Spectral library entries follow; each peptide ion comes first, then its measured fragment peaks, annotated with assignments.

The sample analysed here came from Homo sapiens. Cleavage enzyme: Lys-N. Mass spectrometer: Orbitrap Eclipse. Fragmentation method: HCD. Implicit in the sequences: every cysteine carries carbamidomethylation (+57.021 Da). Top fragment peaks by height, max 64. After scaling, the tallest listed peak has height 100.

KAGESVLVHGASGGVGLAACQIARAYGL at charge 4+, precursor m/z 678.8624
(120.08,40) = b3-H2O++
(129.10,62)
(132.10,21) = y1
(133.04,10) = immonium C(cam)
(136.08,34) = immonium Y
(143.12,13)
(189.12,20) = y2
(229.02,14)
(229.05,16)
(261.97,13)
(386.20,11) = b4
(417.21,43)
(489.77,15) = b10++
(492.30,10)
(579.33,20) = y5
(588.31,11) = b13-H2O++
(621.33,19)
(625.82,34) = b14++
(631.34,10)
(644.35,11)
(650.36,40) = y6
(661.37,13)
(675.36,22) = b15++
(683.34,10)
(689.87,12)
(700.36,15)
(703.87,100) = b16++
(705.37,10)
(706.38,10)
(707.37,11)
(731.05,28)
(736.36,19)
(744.37,21)
(746.41,21) = y7-NH3
(760.41,39) = b17++
(761.91,11)
(763.44,19) = y7
(764.08,17) = b24+++
(764.41,44) = b24+++ isotope
(771.40,15)
(783.09,11)
(783.42,10)
(785.88,17)
(786.92,10) = b18-H2O++
(787.75,13) = b25+++
(790.40,17)
(795.94,23) = b18++
(831.45,20) = b19++
(833.41,83)
(842.44,11)
(860.45,30)
(863.40,10)
(878.46,26)
(884.94,11)
(891.50,18) = y8
(920.28,12)
(921.30,11)
(948.43,17)
(959.52,12)
(968.83,14)
(977.53,29)
(1051.54,25) = y9
(1052.51,13)
(1122.58,19) = y10
ID confidence: high

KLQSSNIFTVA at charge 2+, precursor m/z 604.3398
(120.08,100) = immonium F
(128.01,4)
(129.10,74)
(129.11,7)
(133.06,7)
(136.08,19)
(141.10,6)
(156.08,14)
(173.13,19) = int TV-CO
(186.12,6)
(189.12,28) = y2
(195.11,7)
(201.12,19) = int TV
(212.14,9)
(229.02,11)
(229.04,10)
(231.11,20) = int FT-H2O
(242.18,7) = b2
(249.12,6) = int FT
(284.77,5)
(370.25,8) = b3
(372.22,6)
(501.77,6) = b9-NH3++
(510.27,6) = b9++
(513.22,6)
(533.27,11)
(536.81,7)
(537.31,9)
(544.32,6) = b5
(573.31,5)
(574.30,6)
(596.32,6)
(640.33,5) = b6-H2O
(641.33,11) = b6-NH3
(658.35,54) = b6
(678.35,6)
(716.37,6)
(743.43,13)
(754.41,13) = b7-NH3
(755.42,7)
(771.43,74) = b7
(785.41,5)
(807.43,6)
(810.43,18)
(841.40,7)
(854.46,7)
(862.45,7)
(874.46,6)
(918.51,16) = b8
(976.51,6)
(1001.54,47) = b9-H2O
(1019.55,21) = b9
(1023.46,7)
ID confidence: high

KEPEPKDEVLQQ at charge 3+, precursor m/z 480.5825
(120.08,8)
(129.07,13) = y1-H2O
(129.10,100)
(130.05,70) = y1-NH3
(132.10,4)
(136.08,21)
(147.08,76) = y1
(156.08,14)
(173.09,4)
(175.12,5)
(195.08,4)
(199.11,4)
(201.09,4)
(222.12,4)
(223.07,7)
(226.15,4)
(227.10,13)
(229.03,9)
(240.10,9)
(240.13,52) = b2-H2O
(241.08,31)
(241.11,6) = b2-NH3
(245.08,7)
(257.13,16) = y2-H2O
(258.11,22) = y2-NH3
(258.14,12) = b2
(288.20,6)
(303.15,6)
(314.14,4)
(458.91,4)
(459.25,6)
(470.22,6) = int EPKD
(477.23,10) = b8++
(484.24,26) = b4
(512.76,24)
(517.76,6) = b9-H2O++
(526.77,17) = b9++
(541.29,5)
(544.26,6)
(568.27,4)
(569.30,30)
(569.81,8)
(583.30,9) = b10++
(598.31,4) = y5-H2O
(628.35,4)
(654.38,7)
(682.37,20) = int PKDEVL
(696.32,7) = int PEPKDE
(697.33,4)
(703.84,5)
(709.38,6) = b6
(767.39,9)
(768.37,5)
(793.41,8)
(795.38,21)
(796.40,8)
(810.44,9)
(824.41,4) = b7
(832.38,9)
(880.48,9)
(908.47,8)
(953.46,7) = b8
(1052.53,9) = b9
(1065.49,4)
ID confidence: high